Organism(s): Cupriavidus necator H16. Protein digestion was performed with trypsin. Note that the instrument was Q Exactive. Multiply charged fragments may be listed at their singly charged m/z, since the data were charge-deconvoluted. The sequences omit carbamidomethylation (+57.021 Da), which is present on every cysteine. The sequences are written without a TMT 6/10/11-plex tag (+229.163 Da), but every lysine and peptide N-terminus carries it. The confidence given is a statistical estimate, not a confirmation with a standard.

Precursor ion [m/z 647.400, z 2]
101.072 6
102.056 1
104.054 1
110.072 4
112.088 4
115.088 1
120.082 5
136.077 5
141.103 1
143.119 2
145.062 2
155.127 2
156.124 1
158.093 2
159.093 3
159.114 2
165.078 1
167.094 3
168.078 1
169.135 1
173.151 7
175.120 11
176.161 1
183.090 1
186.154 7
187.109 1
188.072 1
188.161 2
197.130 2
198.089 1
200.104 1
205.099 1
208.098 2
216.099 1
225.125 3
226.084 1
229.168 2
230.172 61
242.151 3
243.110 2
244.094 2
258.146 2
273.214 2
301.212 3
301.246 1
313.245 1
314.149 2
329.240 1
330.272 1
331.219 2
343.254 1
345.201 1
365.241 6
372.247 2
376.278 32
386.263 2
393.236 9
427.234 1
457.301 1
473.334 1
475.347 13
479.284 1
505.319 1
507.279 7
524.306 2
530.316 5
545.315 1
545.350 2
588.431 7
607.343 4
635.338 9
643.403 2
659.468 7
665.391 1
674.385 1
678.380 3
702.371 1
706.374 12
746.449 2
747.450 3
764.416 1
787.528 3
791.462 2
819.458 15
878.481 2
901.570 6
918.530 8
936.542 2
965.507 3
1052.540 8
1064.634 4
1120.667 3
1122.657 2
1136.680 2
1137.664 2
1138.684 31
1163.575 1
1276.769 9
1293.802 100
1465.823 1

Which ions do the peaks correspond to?
y1	376.278
y2	475.347
y3	588.431
y4	659.468
y5	787.528
y6	901.570
b1	393.236
b2	507.279
b3	635.338
b4	706.374
b5	819.458
b6	918.530
a1	365.241
a2	479.284
a3	607.343
a4	678.380
a5	791.462
parent	1293.802
int(NQA)	314.149
int(NQAL)	427.234
Q immonium	101.072
Y immonium	136.077
whole tag	230.172

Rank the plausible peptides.
1) YNQALVK [0.99]

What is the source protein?
Probable extra-cytoplasmic solute receptor (H16_A2303, Q0K9C2), residues 275 to 281.

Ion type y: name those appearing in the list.
y1, y2, y3, y4, y5 and y6.